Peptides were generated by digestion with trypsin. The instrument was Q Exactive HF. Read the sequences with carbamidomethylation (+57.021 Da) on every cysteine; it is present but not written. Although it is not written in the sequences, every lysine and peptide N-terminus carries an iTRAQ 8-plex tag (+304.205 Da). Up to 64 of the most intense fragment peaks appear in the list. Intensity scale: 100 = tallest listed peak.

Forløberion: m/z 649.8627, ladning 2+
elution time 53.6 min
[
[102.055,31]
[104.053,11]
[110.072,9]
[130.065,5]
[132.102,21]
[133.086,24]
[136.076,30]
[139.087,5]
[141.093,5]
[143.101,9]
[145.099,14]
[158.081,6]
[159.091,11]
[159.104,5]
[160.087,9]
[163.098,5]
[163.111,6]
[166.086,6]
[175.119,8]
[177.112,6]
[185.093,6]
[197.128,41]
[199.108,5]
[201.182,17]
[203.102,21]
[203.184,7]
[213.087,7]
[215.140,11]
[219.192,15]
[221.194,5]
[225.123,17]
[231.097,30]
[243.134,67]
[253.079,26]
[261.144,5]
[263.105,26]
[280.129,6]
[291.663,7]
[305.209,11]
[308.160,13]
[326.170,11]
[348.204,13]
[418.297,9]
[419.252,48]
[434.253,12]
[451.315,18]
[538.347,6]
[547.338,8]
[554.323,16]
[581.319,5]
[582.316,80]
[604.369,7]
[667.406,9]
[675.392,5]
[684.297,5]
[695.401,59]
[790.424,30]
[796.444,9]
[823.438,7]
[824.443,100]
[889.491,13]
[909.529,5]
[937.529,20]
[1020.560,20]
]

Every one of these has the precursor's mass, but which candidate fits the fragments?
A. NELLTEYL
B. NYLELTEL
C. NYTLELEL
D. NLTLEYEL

Option B. Looking at matched b and y ions, we get 2 for A, 7 for B, 5 for C and 3 for D.

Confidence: 99%
Matched peaks:
m/z 824.443: b4+
m/z 582.316: b2+
m/z 243.134: y2-H2O+
m/z 695.401: b3+
m/z 419.252: b1+
m/z 197.128: LT-H2O internal
m/z 102.055: immonium E
m/z 231.097: TE internal
m/z 136.076: immonium Y
m/z 203.102: TE-CO internal
m/z 132.102: y1+
m/z 937.529: b5+
m/z 1020.560: b6-H2O+
m/z 554.323: a2+
m/z 305.209: whole tag
m/z 215.140: LT internal
m/z 667.406: a3+
m/z 796.444: a4+
m/z 213.087: TE-H2O internal
m/z 909.529: a5+
m/z 261.144: y2+